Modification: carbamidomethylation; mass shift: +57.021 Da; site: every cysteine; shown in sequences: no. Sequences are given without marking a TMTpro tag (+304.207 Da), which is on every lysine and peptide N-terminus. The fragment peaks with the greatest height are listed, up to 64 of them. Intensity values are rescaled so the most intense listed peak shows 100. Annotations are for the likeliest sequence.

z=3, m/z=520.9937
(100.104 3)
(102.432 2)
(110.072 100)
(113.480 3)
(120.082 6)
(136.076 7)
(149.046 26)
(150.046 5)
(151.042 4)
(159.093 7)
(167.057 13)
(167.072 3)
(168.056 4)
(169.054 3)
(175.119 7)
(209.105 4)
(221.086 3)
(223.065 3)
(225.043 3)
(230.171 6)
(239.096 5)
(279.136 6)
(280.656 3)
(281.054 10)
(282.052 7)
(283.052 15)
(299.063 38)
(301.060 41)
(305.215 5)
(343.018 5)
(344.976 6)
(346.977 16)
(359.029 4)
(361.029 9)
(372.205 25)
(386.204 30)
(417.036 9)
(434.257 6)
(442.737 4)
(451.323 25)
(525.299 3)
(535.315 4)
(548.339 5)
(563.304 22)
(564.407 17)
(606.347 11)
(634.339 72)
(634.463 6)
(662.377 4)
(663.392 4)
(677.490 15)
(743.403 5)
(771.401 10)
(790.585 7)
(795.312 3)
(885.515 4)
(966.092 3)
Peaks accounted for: 110.072 immonium H; 634.339 b(3); 386.204 b(4)^2+; 451.323 y(1); 563.304 b(2); 564.407 y(2); 677.490 y(3); 606.347 a(3); 771.401 b(4); 790.585 y(4); 434.257 b(1); 305.215 whole tag; 743.403 a(4); 535.315 a(2); 209.105 AH internal
Proposed sequence: EEAHLLLK
Posterior probability: 99%
Elemental formula: C59[13C]14H123N13[15N]4O19 | Calculated monoisotopic mass: 1559.9532 Da | Error: +3.9 ppm | Intensity explained: 49% | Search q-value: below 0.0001 | Organism: Mus musculus | Measured neutral mass: 1559.959 Da | Order taken from the database: none

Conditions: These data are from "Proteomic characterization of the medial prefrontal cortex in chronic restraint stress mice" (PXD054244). The sample was sourced from Mus musculus. Sample details: material: medial prefrontal cortex. The digest was prepared with trypsin. Analysis was carried out on Orbitrap Fusion Lumos.